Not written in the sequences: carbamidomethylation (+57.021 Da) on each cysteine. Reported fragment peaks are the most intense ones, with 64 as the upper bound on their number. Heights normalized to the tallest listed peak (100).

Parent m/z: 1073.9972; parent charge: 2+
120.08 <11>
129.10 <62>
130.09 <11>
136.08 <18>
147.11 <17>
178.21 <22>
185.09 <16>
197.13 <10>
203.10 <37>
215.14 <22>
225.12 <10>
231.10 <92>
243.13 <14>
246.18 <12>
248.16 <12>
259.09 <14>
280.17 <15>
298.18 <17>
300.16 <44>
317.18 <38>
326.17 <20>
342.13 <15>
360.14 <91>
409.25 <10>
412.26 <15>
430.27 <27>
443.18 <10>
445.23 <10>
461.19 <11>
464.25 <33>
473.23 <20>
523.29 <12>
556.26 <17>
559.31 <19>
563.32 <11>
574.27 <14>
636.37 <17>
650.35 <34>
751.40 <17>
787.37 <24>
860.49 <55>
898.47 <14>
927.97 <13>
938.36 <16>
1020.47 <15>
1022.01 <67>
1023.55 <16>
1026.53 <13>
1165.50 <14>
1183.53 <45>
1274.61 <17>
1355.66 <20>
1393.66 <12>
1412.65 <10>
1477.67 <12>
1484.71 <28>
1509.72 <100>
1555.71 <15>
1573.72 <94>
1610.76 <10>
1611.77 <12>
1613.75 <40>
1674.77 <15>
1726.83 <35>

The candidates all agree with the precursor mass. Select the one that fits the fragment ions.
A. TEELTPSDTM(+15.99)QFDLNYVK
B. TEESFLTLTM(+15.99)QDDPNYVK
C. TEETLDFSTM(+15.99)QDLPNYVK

TEELTPSDTM(+15.99)QFDLNYVK, labeled A.

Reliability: almost certain
Peaks accounted for: 120.08 -> imm(F); 129.10 -> y1-18; 130.09 -> y1-17; 136.08 -> imm(Y); 147.11 -> y1; 203.10 -> a2; 231.10 -> b2; 246.18 -> y2; 342.13 -> b3-18; 360.14 -> b3; 409.25 -> y3; 445.23 -> a4; 473.23 -> b4; 523.29 -> y4; 556.26 -> b5-18; 574.27 -> b5; 636.37 -> y5; 751.40 -> y6; 787.37 -> y13^2; 898.47 -> y7; 1026.53 -> y8; 1274.61 -> y10; 1509.72 -> y13-64; 1555.71 -> y13-18; 1573.72 -> y13; 1610.76 -> y14-64; 1611.77 -> y14-64 13C; 1674.77 -> y14